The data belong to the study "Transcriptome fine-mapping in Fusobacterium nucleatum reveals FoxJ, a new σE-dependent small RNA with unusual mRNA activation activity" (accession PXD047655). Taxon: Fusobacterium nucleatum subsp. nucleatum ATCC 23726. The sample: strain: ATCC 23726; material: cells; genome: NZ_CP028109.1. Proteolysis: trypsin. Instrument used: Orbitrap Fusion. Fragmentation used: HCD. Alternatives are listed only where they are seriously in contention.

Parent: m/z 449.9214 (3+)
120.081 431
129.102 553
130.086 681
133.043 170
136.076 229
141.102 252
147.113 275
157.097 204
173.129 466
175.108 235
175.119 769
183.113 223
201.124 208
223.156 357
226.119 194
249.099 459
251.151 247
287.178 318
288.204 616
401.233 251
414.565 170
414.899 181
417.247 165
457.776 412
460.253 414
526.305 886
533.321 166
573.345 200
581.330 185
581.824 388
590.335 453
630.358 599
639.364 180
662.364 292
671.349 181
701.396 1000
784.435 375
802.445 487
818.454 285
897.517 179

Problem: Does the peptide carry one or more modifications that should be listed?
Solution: No modification to report.

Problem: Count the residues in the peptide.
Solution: The peptide is 11 residues long.

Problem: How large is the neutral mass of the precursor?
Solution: 1346.742 Da; that is (m/z − 1.00728) times 3.

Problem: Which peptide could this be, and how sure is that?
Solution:
1) APQHIIDRELR - 0.99

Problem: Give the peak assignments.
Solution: 141.102 is a2+ | 175.119 is y1+ | 223.156 is internal HI-CO | 226.119 is internal PQ | 251.151 is internal HI | 287.178 is y4++ | 288.204 is y2+ | 401.233 is y6++ | 417.247 is y3+ | 457.776 is y7++ | 526.305 is y8++ | 573.345 is y4+ | 581.330 is y9-H2O++ | 581.824 is y9-NH3++ | 590.335 is y9++ | 671.349 is y5-NH3+ | 784.435 is y6-NH3+ | 897.517 is y7-NH3+

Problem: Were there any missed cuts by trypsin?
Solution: missed=1; after R8.